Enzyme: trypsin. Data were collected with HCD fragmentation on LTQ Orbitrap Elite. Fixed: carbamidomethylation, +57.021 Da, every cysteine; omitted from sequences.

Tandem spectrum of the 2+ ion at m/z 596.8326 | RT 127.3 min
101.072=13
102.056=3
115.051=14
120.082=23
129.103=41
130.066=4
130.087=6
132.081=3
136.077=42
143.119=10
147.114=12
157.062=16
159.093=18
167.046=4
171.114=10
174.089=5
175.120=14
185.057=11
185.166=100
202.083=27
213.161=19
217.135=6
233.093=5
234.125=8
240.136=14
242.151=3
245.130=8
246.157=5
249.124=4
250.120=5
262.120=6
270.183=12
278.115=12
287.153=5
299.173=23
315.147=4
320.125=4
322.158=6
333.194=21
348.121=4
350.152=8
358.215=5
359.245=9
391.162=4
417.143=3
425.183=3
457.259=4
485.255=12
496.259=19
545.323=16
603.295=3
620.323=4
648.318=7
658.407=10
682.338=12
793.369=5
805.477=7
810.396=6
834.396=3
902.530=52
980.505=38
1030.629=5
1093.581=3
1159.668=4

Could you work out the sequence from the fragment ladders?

The precursor is at m/z 596.8326, its charge is 2+, and its neutral mass is 1191.651 Da.

y series | from C-terminus | start H2O + H+ (19.018):
y1 147.114: +128.096 = K
y2 333.194: +186.080 = W
y3 496.259: +163.065 = Y
y4 682.338: +186.079 = W
y5 810.396: +128.058 = Q
y7 980.505: +170.109 = a gap that fits A + V, or G + L/I (order open)
y8 1093.581: +113.076 = L/I
Beyond the last y ion, up to the whole peptide (MH+): 99.08 = V

b series, read from the N-terminus, starting from a proton (1.007):
b2 213.161: +212.154 = a gap that fits L/I + V (order open)
b3 270.183: +57.022 = G

Joining the ladders at b 270.183 and y 810.396: 113.09 = L/I

Matched to VIGLQWYWK, 1191.644 Da calc. The mass differences alone cannot distinguish L from I.

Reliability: 99%
Fragment annotation: immonium Q 101.072, y1-H2O 129.103, y1-NH3 130.087, immonium Y 136.077, y1 147.114, immonium W 159.093, a2 185.166, b2 213.161, b3 270.183, int. GLQ 299.173, y2 333.194, int. GLQW 485.255, y3 496.259, y4 682.338, y5-NH3 793.369, y5 810.396, y7 980.505, y8 1093.581